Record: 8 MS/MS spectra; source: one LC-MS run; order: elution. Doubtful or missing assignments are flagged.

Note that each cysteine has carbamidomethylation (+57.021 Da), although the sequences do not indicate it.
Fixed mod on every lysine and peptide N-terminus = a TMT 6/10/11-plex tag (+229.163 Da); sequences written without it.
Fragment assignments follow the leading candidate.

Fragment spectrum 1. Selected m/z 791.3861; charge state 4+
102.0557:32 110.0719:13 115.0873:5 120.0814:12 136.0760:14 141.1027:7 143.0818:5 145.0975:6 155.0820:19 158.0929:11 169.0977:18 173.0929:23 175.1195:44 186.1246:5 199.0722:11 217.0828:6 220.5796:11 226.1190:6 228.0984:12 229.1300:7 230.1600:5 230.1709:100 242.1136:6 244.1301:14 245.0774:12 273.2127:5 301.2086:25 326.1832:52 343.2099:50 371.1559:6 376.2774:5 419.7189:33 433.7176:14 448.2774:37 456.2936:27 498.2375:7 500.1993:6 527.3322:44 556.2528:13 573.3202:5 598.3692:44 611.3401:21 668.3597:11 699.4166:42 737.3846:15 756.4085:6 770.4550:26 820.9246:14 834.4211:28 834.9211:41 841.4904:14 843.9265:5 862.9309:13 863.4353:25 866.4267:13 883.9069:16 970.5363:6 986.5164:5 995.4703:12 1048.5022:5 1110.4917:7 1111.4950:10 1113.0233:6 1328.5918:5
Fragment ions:
| m/z | ion |
|---|---|
| 175.1195 | y1 +R |
| 343.2099 | y3 +PA |
| 456.2936 | y4 +L |
| 527.3322 | y5 +A |
| 598.3692 | y6 +A |
| 699.4166 | y7 +T |
| 770.4550 | y8 +A |
| 841.4904 | y9 +A |
| 970.5363 | y10 +E |
| 301.2086 | b1 +A |
| 448.2774 | b2 +F |
| 611.3401 | b3 +Y |
| 668.3597 | b4 +G |
| 158.0929 | y1-NH3 |
| 229.1300 | y2-NH3 |
| 326.1832 | y3-NH3 |
| 737.3846 | b5-H3PO4 |
| 866.4267 | b6-H3PO4 |
| 995.4703 | b7-H3PO4 |
| 1110.4917 | b8-H3PO4 |
| 834.4211 | b11-H3PO4++ |
| 862.9309 | b12-H3PO4++ |
| 273.2127 | a1 |
| 115.0873 | internal-AA-CO |
| 141.1027 | internal-PA-CO |
| 143.0818 | internal-AA |
| 145.0975 | internal-AT-CO |
| 155.0820 | internal-GP |
| 169.0977 | internal-PA |
| 173.0929 | internal-AT |
| 199.0722 | internal-SE-H2O |
| 217.0828 | internal-SE |
| 226.1190 | internal-AAT-H2O |
| 242.1136 | internal-PGS |
| 244.1301 | internal-AAT |
| 245.0774 | internal-ED |
| 371.1559 | internal-PGSE |
| 500.1993 | internal-PGSEE |
| 102.0557 | imm. E |
| 120.0814 | imm. F |
| 136.0760 | imm. Y |
| 230.1709 | cleaved tag |
| 834.9211 | b11-H3PO4++ iso1 |
| 863.4353 | b12-H3PO4++ iso1 |
Best candidate: AFYGS[Phospho]EEDEAKGPGSEEAATAALPAR
Match probability: 0.99
Precursor error: +6.1 ppm
Precursor neutral mass: 3161.515 Da
Order taken from the database: S5-E16, P24-A25

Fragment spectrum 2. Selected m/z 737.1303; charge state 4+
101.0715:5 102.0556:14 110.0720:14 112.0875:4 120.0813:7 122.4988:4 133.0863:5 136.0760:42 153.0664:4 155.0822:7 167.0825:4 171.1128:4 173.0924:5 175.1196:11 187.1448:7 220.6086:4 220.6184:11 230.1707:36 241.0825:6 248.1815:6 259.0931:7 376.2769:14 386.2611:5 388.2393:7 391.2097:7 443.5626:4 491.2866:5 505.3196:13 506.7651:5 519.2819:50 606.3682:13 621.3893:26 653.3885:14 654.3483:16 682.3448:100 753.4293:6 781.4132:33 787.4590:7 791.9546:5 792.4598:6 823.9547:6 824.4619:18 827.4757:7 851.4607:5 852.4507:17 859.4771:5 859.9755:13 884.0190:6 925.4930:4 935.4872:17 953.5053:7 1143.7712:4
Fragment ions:
| m/z | ion |
|---|---|
| 175.1196 | y1 +R |
| 388.2393 | b2 +TG |
| 519.2819 | b3 +M |
| 682.3448 | b4 +Y |
| 781.4132 | b5 +V |
| 852.4507 | b6 +A |
| 953.5053 | b7 +T |
| 153.0664 | y2-NH3++ |
| 851.4607 | y7-CH4SO |
| 935.4872 | b7-H2O |
| 491.2866 | a3 |
| 654.3483 | a4 |
| 155.0822 | internal-AT-H2O |
| 171.1128 | internal-VA |
| 173.0924 | internal-AT |
| 101.0715 | imm. Q |
| 110.0720 | imm. H |
| 112.0875 | imm. R-NH3 |
| 136.0760 | imm. Y |
| 230.1707 | cleaved tag |
Best candidate: TGMYVATLAGSQS[Phospho]PKPLM[Oxidation]VHM[Oxidation]R
Match probability: 0.70
Alternative assignments: TGMYVATLAGS[Phospho]QSPKPLM[Oxidation]VHM[Oxidation]R (prob. 0.15)
The doubt is over which residue is modified.
Precursor neutral mass: 2944.492 Da

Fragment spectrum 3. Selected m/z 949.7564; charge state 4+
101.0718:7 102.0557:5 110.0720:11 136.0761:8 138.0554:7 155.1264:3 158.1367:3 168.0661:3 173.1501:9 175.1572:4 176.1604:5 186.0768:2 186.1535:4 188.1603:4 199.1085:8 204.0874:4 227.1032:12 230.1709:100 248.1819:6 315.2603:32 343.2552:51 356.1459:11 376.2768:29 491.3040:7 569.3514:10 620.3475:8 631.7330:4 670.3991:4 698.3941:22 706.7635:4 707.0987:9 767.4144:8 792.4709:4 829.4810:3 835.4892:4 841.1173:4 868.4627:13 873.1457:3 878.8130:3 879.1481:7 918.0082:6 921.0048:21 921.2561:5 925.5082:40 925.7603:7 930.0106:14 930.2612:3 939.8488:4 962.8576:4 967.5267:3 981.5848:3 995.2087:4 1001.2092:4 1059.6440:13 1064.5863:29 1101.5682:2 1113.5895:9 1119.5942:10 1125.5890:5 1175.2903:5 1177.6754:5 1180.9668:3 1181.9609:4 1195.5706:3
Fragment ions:
| m/z | ion |
|---|---|
| 376.2768 | y1 +K |
| 491.3040 | y2 +D |
| 620.3475 | y3 +E |
| 767.4144 | y4 +F |
| 868.4627 | y5 +T |
| 967.5267 | y6 +V |
| 1064.5863 | y7 +P |
| 1177.6754 | y8 +L |
| 1059.6440 | y12++ |
| 706.7635 | y12+++ |
| 343.2552 | b1 +L |
| 569.3514 | b3 +PE |
| 698.3941 | b4 +E |
| 1195.5706 | b9-H3PO4 |
| 315.2603 | a1 |
| 670.3991 | a4 |
| 356.1459 | internal-PEE |
| 101.0718 | imm. Q |
| 102.0557 | imm. E |
| 230.1709 | cleaved tag |
| 707.0987 | y12+++ iso1 |
Best candidate: LPEEPS[Phospho]SEDEQQPEKKLPVTFEDK
Match probability: 0.55
Alternative assignments: LPEEPSS[Phospho]EDEQQPEKKLPVTFEDK (prob. 0.45)
The doubt is over which residue is modified.
Precursor neutral mass: 3794.996 Da

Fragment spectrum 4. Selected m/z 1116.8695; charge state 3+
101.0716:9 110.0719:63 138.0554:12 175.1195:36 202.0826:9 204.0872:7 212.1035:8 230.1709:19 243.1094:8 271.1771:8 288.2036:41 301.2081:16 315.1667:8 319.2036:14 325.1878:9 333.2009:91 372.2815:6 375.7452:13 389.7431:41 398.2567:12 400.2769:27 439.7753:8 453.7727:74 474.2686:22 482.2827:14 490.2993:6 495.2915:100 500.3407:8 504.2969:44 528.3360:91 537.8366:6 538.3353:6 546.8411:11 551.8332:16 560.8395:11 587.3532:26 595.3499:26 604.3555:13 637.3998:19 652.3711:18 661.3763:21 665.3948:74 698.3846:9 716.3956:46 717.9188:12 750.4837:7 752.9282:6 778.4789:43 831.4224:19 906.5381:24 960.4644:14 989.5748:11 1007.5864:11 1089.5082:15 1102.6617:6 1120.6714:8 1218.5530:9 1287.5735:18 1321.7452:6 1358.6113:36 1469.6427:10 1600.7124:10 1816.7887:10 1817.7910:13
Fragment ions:
| m/z | ion |
|---|---|
| 175.1195 | y1 +R |
| 288.2036 | y2 +L |
| 474.2686 | y4 +GE |
| 587.3532 | y5 +L |
| 716.3956 | y6 +E |
| 831.4224 | y7 +D |
| 960.4644 | y8 +E |
| 1089.5082 | y9 +E |
| 1218.5530 | y10 +E |
| 301.2081 | b1 +A |
| 400.2769 | b2 +V |
| 528.3360 | b3 +Q |
| 665.3948 | b4 +H |
| 333.2009 | b4++ |
| 778.4789 | b5 +L |
| 389.7431 | b5++ |
| 906.5381 | b6 +Q |
| 453.7727 | b6++ |
| 1007.5864 | b7 +T |
| 504.2969 | b7++ |
| 1120.6714 | b8 +I |
| 560.8395 | b8++ |
| 604.3555 | b9++ +S |
| 1321.7452 | b10 +N |
| 661.3763 | b10++ |
| 717.9188 | b11++ +L |
| 271.1771 | y2-NH3 |
| 698.3846 | y6-H2O |
| 1287.5735 | y11-H3PO4 |
| 1358.6113 | y12-H3PO4 |
| 1600.7124 | y14-H3PO4 |
| 1816.7887 | y16-H3PO4 |
| 989.5748 | b7-H2O |
| 495.2915 | b7-H2O++ |
| 1102.6617 | b8-H2O |
| 551.8332 | b8-H2O++ |
| 595.3499 | b9-H2O++ |
| 652.3711 | b10-H2O++ |
| 752.9282 | b12-NH3++ |
| 372.2815 | a2 |
| 500.3407 | a3 |
| 637.3998 | a4 |
| 750.4837 | a5 |
| 202.0826 | internal-SN |
| 243.1094 | internal-NQ |
| 315.1667 | internal-ISN |
| 101.0716 | imm. Q |
| 110.0719 | imm. H |
| 230.1709 | cleaved tag |
| 1817.7910 | y16-H3PO4 iso1 |
Best candidate: AVQHLQTISNLSENQAS[Phospho]EEEDELGELR
Match probability: 0.99
Precursor error: +4.3 ppm
Precursor neutral mass: 3347.587 Da
Order taken from the database: S12-S17, G24-E25

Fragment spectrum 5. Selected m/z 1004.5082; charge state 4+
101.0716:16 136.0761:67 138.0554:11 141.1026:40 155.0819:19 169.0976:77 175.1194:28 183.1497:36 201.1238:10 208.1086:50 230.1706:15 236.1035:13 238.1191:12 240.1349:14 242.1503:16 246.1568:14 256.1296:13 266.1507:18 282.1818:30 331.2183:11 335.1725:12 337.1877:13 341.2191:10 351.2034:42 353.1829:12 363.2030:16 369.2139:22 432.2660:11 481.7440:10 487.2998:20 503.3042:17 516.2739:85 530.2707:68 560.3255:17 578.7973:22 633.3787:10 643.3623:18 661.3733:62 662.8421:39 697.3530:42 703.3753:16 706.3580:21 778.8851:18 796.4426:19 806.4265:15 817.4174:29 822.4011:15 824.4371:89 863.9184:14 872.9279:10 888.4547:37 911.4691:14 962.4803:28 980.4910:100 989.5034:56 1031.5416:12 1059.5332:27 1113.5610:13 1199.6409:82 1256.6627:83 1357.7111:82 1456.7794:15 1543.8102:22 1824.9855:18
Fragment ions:
| m/z | ion |
|---|---|
| 175.1194 | y1 +R |
| 246.1568 | y2 +A |
| 487.2998 | y4 +QI |
| 703.3753 | y6 +SE |
| 817.4174 | y7 +N |
| 888.4547 | y8 +A |
| 989.5034 | y9 +T |
| 1199.6409 | y11 +PI |
| 1256.6627 | y12 +G |
| 1357.7111 | y13 +T |
| 1456.7794 | y14 +V |
| 1543.8102 | y15 +S |
| 1824.9855 | y18 +PAL |
| 331.2183 | b1 +T |
| 432.2660 | b2 +T |
| 503.3042 | b3 +A |
| 560.3255 | b4 +G |
| 661.3733 | b5 +T |
| 824.4371 | b6 +Y |
| 911.4691 | b7 +S |
| 643.3623 | b5-H2O |
| 806.4265 | b6-H2O |
| 980.4910 | b8-H3PO4 |
| 633.3787 | a5 |
| 796.4426 | a6 |
| 141.1026 | internal-PA-CO |
| 155.0819 | internal-GP |
| 169.0976 | internal-PA |
| 201.1238 | internal-LS |
| 238.1191 | internal-PAS-H2O |
| 240.1349 | internal-APA |
| 242.1503 | internal-LQ |
| 256.1296 | internal-PAS |
| 266.1507 | internal-PPA |
| 282.1818 | internal-PAL |
| 353.1829 | internal-PPAS |
| 363.2030 | internal-PPPA |
| 369.2139 | internal-PALS |
| 101.0716 | imm. Q |
| 136.0761 | imm. Y |
| 230.1706 | cleaved tag |
Best candidate: TTAGTYSS[Phospho]PPPASYSTLQAPALSVTGPITANSEQIAR
Match probability: 0.95
Precursor error: +5.2 ppm
Precursor neutral mass: 4014.004 Da
Order taken from the database: S8-A19, P20-L22, P27-I28, S32-E33, Q34-I35

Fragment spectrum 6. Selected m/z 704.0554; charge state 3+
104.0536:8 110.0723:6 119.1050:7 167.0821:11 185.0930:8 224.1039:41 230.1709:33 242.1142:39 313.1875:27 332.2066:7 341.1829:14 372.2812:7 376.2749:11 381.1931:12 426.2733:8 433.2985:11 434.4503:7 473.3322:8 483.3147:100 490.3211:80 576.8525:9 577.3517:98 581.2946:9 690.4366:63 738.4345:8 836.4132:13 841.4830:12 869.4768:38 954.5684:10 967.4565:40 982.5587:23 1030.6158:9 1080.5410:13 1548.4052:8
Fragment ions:
| m/z | ion |
|---|---|
| 376.2749 | y1 +K |
| 433.2985 | y2 +G |
| 490.3211 | y3 +G |
| 577.3517 | y4 +S |
| 690.4366 | y5 +L |
| 1030.6158 | y9 |
| 581.2946 | b3 +GLT[Phospho] |
| 836.4132 | b6 +PTG |
| 967.4565 | b7 +M |
| 1080.5410 | b8 +L |
| 483.3147 | b3-H3PO4 |
| 738.4345 | b6-H3PO4 |
| 869.4768 | b7-H3PO4 |
| 982.5587 | b8-H3PO4 |
| 372.2812 | a2 |
| 167.0821 | internal-PS-H2O |
| 185.0930 | internal-PS |
| 224.1039 | internal-PSG-H2O |
| 242.1142 | internal-PSG |
| 341.1829 | internal-PSGV |
| 104.0536 | imm. M |
| 230.1709 | cleaved tag |
Best candidate: GLT[Phospho]PTGMLPSGVLSGGK
Match probability: 0.99
Precursor error: +6.3 ppm
Precursor neutral mass: 2109.144 Da
Order taken from the database: G1-T3, P4-G6, P9-V12

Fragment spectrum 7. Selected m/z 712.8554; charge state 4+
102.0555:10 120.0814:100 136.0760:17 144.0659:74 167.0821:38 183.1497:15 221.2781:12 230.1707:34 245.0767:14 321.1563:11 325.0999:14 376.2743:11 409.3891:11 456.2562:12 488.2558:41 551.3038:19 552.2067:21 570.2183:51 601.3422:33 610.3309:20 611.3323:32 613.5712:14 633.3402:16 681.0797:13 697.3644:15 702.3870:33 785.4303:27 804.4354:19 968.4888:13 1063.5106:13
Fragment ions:
| m/z | ion |
|---|---|
| 456.2562 | y4 |
| 610.3309 | y6 +PG |
| 697.3644 | y7 +S |
| 488.2558 | b2 +EE |
| 601.3422 | b3 +I |
| 702.3870 | b4 +T |
| 785.4303 | b5-H2O |
| 102.0555 | imm. E |
| 120.0814 | imm. F |
| 230.1707 | cleaved tag |
Best candidate: EEITTFIDETPLPS[Phospho]PTASPGPSPR
Match probability: 0.45
Alternative assignments: EEITTFIDET[Phospho]PLPSPTASPGPSPR (prob. 0.20); EEITT[Phospho]FIDETPLPSPTASPGPSPR (prob. 0.10); EEITTFIDETPLPSPT[Phospho]ASPGPSPR (prob. 0.10); none of these (prob. 0.15)
The doubt is over which residue is modified.
Precursor neutral mass: 2847.392 Da

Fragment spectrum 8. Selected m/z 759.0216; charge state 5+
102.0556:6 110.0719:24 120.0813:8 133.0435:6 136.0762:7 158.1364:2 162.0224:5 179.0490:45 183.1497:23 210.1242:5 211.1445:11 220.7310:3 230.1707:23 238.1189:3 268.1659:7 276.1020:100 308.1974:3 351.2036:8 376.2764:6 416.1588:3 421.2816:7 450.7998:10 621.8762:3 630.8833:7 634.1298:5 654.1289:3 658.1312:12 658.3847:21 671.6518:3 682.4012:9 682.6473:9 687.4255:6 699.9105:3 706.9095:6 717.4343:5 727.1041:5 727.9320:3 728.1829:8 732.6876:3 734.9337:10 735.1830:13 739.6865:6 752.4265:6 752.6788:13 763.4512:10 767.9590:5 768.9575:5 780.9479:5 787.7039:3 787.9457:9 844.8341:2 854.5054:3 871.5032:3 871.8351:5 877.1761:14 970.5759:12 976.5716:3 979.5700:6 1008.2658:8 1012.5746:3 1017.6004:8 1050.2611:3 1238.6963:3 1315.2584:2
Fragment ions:
| m/z | ion |
|---|---|
| 179.0490 | y1 +C |
| 276.1020 | y2 +P |
| 450.7998 | b4++ |
| 630.8833 | b8++ |
| 687.4255 | b9++ +I |
| 768.9575 | b10++ +Y |
| 416.1588 | y4-H2O |
| 621.8762 | b8-H2O++ |
| 1315.2584 | b17-H3PO4++ |
| 268.1659 | internal-PLG |
| 308.1974 | internal-PPL |
| 421.2816 | internal-PPLL |
| 102.0556 | imm. E |
| 110.0719 | imm. H |
| 120.0813 | imm. F |
| 133.0435 | imm. C(cam) |
| 136.0762 | imm. Y |
| 230.1707 | cleaved tag |
Best candidate: LKAEVSSSIYFHKPRES[Phospho]PPLLPLGTPC
Match probability: 0.75
Alternative assignments: LKAEVSSSIYFHKPRESPPLLPLGT[Phospho]PC (prob. 0.05); LKAEVSSSIY[Phospho]FHKPRESPPLLPLGTPC (prob. 0.05)
The doubt is over which residue is modified.
Precursor neutral mass: 3790.072 Da

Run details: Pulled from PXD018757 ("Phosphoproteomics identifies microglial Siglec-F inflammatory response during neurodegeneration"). Species of origin: Mus musculus. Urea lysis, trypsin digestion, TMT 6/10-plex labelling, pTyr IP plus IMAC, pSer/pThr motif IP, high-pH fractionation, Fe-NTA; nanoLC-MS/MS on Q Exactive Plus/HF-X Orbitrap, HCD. Experimental condition: method: TMT labelled, phosphopeptide enrichment, LC-MS/MS. Digestion enzyme: trypsin. Fragmentation | HCD.